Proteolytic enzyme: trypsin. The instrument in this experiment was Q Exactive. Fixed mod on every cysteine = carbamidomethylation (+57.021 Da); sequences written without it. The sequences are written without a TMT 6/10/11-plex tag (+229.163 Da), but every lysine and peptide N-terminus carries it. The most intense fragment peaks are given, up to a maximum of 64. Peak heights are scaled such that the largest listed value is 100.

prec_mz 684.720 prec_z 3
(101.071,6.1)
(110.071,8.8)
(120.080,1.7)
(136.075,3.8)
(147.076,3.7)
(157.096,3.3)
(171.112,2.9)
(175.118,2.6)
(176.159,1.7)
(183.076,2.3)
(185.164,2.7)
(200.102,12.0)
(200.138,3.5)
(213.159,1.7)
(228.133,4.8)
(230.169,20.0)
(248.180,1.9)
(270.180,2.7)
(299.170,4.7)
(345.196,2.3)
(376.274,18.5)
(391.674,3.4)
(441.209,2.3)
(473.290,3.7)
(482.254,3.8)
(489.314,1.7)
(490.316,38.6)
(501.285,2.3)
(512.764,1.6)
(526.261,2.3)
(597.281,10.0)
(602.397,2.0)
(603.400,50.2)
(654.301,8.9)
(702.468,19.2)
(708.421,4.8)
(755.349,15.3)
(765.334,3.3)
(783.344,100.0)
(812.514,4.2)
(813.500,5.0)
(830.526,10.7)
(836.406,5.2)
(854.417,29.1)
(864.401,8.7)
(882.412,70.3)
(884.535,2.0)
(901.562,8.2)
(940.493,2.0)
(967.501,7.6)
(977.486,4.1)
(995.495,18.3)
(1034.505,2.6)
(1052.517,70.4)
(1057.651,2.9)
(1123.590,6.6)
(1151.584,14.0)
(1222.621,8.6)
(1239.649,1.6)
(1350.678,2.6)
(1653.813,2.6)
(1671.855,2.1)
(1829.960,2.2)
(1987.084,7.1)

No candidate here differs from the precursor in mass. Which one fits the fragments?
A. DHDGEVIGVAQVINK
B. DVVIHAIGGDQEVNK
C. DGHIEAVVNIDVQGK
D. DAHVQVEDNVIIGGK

Option A. Counting the matched b and y ions gives 18 for A, 3 for B, 2 for C and 4 for D.

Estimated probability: 0.99
Annotation: b5 at 783.344; b8 at 1052.517; b6 at 882.412; y3 at 603.400; y2 at 490.316; a6 at 854.417; intact tag at 230.169; y4 at 702.468; y1 at 376.274; b7 at 995.495; a5 at 755.349; b9 at 1151.584; internal-AQ at 200.102; y5 at 830.526; b3 at 597.281; b4 at 654.301; imm H at 110.071; b6-H2O at 864.401; b10 at 1222.621; y6 at 901.562; a7 at 967.501; a9 at 1123.590; imm Q at 101.071; y5-NH3 at 813.500; internal-QV at 228.133; internal-VAQ at 299.170; b7-H2O at 977.486; b2 at 482.254; y2-NH3 at 473.290; internal-QV-CO at 200.138; b5-H2O at 765.334; internal-GV at 157.096; internal-IG at 171.112; y8 at 1057.651; internal-VIG at 270.180; internal-VI-CO at 185.164; b8-H2O at 1034.505; b11 at 1350.678; b1 at 345.196; y6-NH3 at 884.535; internal-VI at 213.159